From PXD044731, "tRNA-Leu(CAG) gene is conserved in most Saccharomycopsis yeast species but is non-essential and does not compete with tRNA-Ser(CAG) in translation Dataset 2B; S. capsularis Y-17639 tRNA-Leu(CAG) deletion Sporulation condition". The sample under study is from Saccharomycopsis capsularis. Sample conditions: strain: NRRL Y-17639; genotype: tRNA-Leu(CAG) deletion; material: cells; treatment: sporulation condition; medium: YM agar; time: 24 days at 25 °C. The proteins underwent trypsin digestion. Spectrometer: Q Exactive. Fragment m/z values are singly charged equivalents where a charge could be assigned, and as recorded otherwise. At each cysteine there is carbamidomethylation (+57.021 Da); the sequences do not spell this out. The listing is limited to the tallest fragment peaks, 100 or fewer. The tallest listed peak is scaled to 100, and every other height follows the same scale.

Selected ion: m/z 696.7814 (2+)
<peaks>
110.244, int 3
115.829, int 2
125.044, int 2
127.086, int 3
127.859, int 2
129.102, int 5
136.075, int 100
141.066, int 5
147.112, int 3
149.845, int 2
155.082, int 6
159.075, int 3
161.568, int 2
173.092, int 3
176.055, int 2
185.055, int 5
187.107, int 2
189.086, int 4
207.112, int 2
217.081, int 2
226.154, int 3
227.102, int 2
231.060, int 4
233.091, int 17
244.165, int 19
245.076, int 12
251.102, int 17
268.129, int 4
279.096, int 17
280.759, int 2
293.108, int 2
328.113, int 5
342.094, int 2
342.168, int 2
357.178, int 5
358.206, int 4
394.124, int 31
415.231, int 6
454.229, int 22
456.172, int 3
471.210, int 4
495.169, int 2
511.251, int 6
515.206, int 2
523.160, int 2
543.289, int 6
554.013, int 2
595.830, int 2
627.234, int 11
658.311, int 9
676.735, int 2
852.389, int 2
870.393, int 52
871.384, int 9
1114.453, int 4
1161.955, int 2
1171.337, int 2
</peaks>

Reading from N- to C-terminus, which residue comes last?
Lysine (K).

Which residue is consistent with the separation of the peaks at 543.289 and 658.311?
It works out to 115.022, which fits aspartate (D) (residue mass 115.027).

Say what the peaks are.
ion	m/z
y1 +K	147.112
y2 +P	244.165
y3 +N	358.206
y4 +G	415.231
y5 +Q	543.289
y6 +D	658.311
y8 +PD	870.393
y10 +DE	1114.453
b2 +YD	279.096
b3 +D	394.124
b4 +E	523.160
y1-H2O	129.102
y2-H2O	226.154
y8-H2O	852.389
a2	251.102
a4	495.169
internal-DE-CO	217.081
internal-EP	227.102
internal-DD	231.060
internal-DE	245.076
internal-PDD	328.113
internal-PDDQ	456.172
internal-PDDQGN	627.234
immonium Y	136.075

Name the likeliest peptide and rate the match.
YDDEPDDQGNPK
How sure: 99%
Competing matches: none

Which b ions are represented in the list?
b2, b3 and b4.